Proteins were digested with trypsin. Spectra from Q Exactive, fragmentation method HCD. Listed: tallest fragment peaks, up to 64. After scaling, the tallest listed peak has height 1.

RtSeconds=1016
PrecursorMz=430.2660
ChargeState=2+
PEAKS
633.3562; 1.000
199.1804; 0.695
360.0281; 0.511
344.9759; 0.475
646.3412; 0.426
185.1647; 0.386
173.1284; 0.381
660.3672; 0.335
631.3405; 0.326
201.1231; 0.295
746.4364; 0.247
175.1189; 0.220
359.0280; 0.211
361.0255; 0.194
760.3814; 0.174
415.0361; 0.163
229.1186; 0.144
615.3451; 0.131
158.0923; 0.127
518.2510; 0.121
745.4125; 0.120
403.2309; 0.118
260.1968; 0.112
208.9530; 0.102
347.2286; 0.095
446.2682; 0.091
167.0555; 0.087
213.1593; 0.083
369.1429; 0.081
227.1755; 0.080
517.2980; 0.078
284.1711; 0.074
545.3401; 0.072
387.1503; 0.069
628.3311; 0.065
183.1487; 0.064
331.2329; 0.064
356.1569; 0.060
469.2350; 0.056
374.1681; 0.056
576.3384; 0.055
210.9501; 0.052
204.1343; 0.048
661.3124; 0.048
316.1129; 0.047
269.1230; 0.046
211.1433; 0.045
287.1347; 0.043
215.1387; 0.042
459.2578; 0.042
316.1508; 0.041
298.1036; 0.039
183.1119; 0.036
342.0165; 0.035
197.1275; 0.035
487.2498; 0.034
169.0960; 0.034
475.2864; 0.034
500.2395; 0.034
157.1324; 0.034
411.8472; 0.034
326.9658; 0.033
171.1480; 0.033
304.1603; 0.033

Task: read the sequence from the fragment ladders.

At charge 2+, a precursor m/z of 430.2660 gives a neutral mass of 858.517 Da.

In the y series, reading runs from the C-terminus and begins at water plus a proton (19.018):
y2 260.1968: +241.1790 = a gap that could be K + L/I
y3 347.2286: +87.0318 = S
y4 475.2864: +128.0578 = Q
y5 576.3384: +101.0520 = T
y6 633.3562: +57.0178 = G
y7 746.4364: +113.0802 = L/I
Step from the final y ion to the whole peptide (MH+): 113.09 = L/I

Putting the steps together: LLGTQS<gap 241.1790>. This is not a full sequence. L stands for leucine or isoleucine, which have the same mass.

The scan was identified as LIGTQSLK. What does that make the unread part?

241.1790 = LK (calculated 241.179)
Calculated mass 858.517 Da; observed 858.517 Da.

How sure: 99%
Marked peaks:
* 199.1804 = a2
* 227.1755 = b2
* 260.1968 = y2
* 269.1230 = GTQ-H2O internal
* 287.1347 = GTQ internal
* 347.2286 = y3
* 374.1681 = GTQS internal
* 475.2864 = y4
* 576.3384 = y5
* 615.3451 = y6-H2O
* 633.3562 = y6
* 746.4364 = y7